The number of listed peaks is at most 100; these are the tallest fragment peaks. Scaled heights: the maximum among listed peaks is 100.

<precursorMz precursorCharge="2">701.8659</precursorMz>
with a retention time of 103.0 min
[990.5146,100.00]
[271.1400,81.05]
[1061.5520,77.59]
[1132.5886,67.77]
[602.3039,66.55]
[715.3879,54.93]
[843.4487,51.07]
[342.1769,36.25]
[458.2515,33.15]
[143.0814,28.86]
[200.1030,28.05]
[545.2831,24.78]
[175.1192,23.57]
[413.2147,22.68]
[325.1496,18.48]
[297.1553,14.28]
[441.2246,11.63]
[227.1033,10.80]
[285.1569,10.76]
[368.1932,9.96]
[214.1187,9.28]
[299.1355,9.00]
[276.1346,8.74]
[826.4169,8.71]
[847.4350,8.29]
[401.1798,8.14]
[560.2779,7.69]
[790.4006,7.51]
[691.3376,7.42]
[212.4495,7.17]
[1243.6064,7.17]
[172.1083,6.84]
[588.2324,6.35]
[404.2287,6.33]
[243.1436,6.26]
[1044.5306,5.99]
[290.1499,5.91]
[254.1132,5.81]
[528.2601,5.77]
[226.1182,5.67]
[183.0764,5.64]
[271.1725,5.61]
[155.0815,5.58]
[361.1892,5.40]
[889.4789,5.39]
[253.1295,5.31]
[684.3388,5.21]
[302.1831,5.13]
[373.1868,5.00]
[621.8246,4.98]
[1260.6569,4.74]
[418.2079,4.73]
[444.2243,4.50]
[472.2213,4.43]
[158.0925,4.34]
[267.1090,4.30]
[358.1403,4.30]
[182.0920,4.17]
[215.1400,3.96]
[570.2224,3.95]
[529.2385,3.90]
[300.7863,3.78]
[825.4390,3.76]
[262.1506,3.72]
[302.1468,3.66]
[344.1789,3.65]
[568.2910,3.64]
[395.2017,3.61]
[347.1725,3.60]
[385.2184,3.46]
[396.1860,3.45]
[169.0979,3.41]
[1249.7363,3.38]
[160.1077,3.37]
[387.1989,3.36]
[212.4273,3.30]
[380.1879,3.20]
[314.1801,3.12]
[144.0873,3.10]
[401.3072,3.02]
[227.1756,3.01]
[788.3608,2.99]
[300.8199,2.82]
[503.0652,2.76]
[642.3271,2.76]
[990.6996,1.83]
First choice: AAQAAFQLGSPWR (0.99)
Modified residues: none
Calculated mass: 1401.7153 Da
Mass error: +1.4 ppm
Bonds covered: 10 of 12
Organism: Rattus norvegicus
Stretches of unproven order: P11-W12
Explained peaks:
- 990.51: y8
- 271.14: b3
- 1061.55: y9
- 1132.59: y10
- 602.30: y5
- 715.39: y6
- 843.45: y7
- 342.18: b4
- 458.25: y3
- 143.08: b2
- 200.10: internal AQ
- 545.28: y4
- 175.12: y1
- 413.21: b5
- 325.15: b4-NH3
- 441.22: y3-NH3
- 276.13: internal FQ
- 826.42: y7-NH3
- 560.28: b6
- 172.11: internal AQ-CO
- 243.14: a3
- 1044.53: y9-NH3
- 290.15: internal AAF
- 254.11: b3-NH3
- 528.26: y4-NH3
- 253.13: b3-H2O
- 621.82: y11-H2O++
- 1260.66: y11
- 418.21: internal QAAF
- 158.09: y1-NH3
- 825.44: y7-H2O
- 395.20: b5-H2O
- 347.17: internal AFQ
- 385.22: a5
- 396.19: b5-NH3
- 314.18: a4

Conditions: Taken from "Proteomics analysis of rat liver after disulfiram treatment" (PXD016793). Sample source (organism): Rattus norvegicus. Sample conditions: strain: Sprague-Dawley; material: liver; treatment: disulfiram; dose: 100 mg/kg body weight; medium: standard diet; time: 12 weeks. The protease used was trypsin. Data were collected with HCD fragmentation on Q Exactive.